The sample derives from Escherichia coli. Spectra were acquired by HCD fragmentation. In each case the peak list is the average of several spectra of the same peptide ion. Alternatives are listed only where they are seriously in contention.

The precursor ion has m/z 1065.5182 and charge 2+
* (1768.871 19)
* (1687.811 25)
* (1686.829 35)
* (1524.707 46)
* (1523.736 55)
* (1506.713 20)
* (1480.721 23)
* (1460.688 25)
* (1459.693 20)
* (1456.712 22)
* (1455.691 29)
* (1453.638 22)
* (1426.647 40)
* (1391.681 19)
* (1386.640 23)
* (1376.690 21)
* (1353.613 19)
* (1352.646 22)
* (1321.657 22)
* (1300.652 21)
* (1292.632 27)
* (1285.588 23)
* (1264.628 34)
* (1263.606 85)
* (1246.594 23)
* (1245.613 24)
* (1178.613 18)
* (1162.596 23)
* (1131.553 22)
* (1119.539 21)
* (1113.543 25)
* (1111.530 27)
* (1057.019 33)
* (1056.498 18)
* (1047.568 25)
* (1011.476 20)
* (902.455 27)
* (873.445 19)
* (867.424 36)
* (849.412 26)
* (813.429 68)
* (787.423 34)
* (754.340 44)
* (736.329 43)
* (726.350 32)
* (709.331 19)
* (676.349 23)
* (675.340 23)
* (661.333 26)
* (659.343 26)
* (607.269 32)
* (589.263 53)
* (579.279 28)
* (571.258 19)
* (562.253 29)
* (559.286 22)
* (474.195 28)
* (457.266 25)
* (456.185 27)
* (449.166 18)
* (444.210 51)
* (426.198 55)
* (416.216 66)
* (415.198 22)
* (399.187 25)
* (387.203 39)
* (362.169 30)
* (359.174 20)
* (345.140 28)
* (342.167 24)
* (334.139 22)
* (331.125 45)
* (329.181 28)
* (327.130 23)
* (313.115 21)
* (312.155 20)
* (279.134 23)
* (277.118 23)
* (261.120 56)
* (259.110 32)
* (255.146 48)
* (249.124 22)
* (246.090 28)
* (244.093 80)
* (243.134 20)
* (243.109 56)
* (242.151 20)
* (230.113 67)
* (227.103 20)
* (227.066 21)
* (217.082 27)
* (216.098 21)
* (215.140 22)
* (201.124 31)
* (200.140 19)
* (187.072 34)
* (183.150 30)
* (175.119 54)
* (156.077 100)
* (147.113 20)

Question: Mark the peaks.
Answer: 156.077 [y1], 813.429 [y7], 255.146 [y2], 1057.019 [precursor-NH3²⁺], 259.110 [b2-H2O], 562.253 [b5], 1455.691 [y12], 1292.632 [y11], 849.412 [y14²⁺], 1687.811 [b14-H2O], 277.118 [b2], 675.340 [b6], 1456.712 [y12 isotope], 334.139 [b3], 415.198 [b4-H2O], 249.124 [a2], 1056.498 [precursor-H2O²⁺]

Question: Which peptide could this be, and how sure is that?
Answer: {"EFGVELYDLNHPYQGIVH": 0.95}
Probable co-eluting peptide: SGEGLYFIDKELSTLDTQN, 2+, precursor 1065.52. Ions: 261.120 [y2], 331.125 [b4], 362.169 [y3], 444.210 [b5], 607.269 [b6], 754.340 [b7], 867.424 [b8], 1263.606 [y11], 1376.690 [y12], 1686.829 [y14], 1768.871 [b16]